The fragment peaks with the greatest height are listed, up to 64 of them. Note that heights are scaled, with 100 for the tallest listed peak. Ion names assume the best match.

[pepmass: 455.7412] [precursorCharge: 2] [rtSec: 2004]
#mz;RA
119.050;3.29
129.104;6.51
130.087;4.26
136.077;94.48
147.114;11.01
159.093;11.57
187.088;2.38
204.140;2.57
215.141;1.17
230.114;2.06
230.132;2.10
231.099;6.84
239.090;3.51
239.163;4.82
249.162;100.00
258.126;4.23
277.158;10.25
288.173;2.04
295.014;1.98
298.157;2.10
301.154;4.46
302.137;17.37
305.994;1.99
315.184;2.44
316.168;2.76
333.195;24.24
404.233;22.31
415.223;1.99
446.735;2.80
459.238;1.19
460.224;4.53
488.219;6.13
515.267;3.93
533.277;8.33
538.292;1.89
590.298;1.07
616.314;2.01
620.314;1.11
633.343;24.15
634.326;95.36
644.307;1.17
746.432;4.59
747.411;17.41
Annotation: 147.114 (y1+ +K), 333.195 (y2+ +W), 404.233 (y3+ +A), 533.277 (y4+ +Q(deam)), 634.326 (y5+ +T), 747.411 (y6+ +I), 277.158 (b2+ +YI), 129.104 (y1-H2O+), 130.087 (y1-NH3+), 315.184 (y2-H2O+), 316.168 (y2-NH3+), 515.267 (y4-H2O+), 616.314 (y5-H2O+), 249.162 (a2+), 446.735 (precursor-H2O++), 215.141 (internal IT), 230.132 (internal AW-CO), 231.099 (internal TQ(deam)), 258.126 (internal AW), 302.137 (internal TQ(deam)A), 415.223 (internal ITQ(deam)A), 488.219 (internal TQ(deam)AW), 136.077 (imm(Y)), 159.093 (imm(W))
Interpretation: YITQ(deam)AWK (99%)
Mods: deamidation on Q4; Chemical formula: C44H63N9O12; Monoisotopic mass: 909.4596 Da; Precursor error: +9.0 ppm; Protein match: Adenylate kinase 9 (AK9, Q5TCS8); Position in protein: 49-55; Observed mass: 909.468 Da; Order not fixed by the main ion series: none

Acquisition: The origin of the sample is Homo sapiens. The enzyme used for digestion was trypsin. Fragmented using HCD.